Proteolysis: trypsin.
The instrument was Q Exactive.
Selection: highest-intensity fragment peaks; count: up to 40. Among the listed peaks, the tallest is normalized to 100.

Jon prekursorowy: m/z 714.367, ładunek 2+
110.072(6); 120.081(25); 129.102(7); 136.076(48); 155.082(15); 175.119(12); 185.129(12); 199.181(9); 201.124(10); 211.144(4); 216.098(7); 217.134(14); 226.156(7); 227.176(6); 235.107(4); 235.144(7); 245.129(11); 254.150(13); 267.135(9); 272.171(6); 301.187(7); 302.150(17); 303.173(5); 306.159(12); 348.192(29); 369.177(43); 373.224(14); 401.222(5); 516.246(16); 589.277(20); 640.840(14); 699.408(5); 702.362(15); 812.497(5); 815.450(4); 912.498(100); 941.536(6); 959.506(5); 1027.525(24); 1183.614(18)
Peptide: FPGVDPILGPEMR
ID confidence: 0.90
PTMs: none
Elemental formula: C65H102N16O18S
Monoisotopic mass: 1426.7279 Da
Intensity explained: 69%
Backbone bonds with an ion: 10 of 12
Neutral mass: 1426.719 Da
Peak labels:
110.072(6) <?>; 120.081(25) <F immonium>; 129.102(7) <?>; 136.076(48) <?>; 155.082(15) <int. PG>; 175.119(12) <y1>; 185.129(12) <?>; 199.181(9) <int. IL-CO>; 201.124(10) <?>; 211.144(4) <int. PI>; 216.098(7) <?>; 217.134(14) <a2>; 226.156(7) <?>; 227.176(6) <int. IL>; 235.107(4) <?>; 235.144(7) <?>; 245.129(11) <b2>; 254.150(13) <int. PGV>; 267.135(9) <?>; 272.171(6) <?>; 301.187(7) <?>; 302.150(17) <b3>; 303.173(5) <?>; 306.159(12) <y2>; 348.192(29) <?>; 369.177(43) <int. PGVD>; 373.224(14) <a4>; 401.222(5) <b4>; 516.246(16) <b5>; 589.277(20) <y5>; 640.840(14) <y12^2>; 699.408(5) <?>; 702.362(15) <y6>; 812.497(5) <?>; 815.450(4) <y7>; 912.498(100) <y8>; 941.536(6) <?>; 959.506(5) <?>; 1027.525(24) <y9>; 1183.614(18) <y11>